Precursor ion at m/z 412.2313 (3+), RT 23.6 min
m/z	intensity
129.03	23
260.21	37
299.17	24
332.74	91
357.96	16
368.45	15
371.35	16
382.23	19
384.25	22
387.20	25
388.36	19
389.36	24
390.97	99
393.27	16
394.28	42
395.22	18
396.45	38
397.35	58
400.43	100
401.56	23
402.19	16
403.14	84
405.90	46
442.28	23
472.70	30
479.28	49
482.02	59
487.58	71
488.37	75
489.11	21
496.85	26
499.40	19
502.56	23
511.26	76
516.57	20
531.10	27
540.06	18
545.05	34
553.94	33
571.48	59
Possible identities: {"[Carbamidomethyl]-VREEFKELK": "80%"}
Neutral mass: 1233.672 Da
Peak annotations:
| m/z | ion |
|---|---|
| 332.74 | y5^2 |
| 488.37 | b7^2 |
| 571.48 | b4 |
| 397.35 | y6^2 |
| 260.21 | y2 |
| 545.05 | b8^2 |
| 389.36 | y3 |
| 442.28 | b3 |
| 540.06 | y8^2 |
| 371.35 | y3-H2O |

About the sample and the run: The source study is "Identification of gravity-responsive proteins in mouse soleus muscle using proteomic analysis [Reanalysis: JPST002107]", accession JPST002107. Sample organism: Mus musculus. Sample details: strain: C57BL/6J; material: soleus muscle; treatment: hindlimb unloading. Protease used: trypsin. The experiment used LTQ Orbitrap Elite as its mass spectrometer. Fragment masses are of low resolution, good to about 0.5 m/z.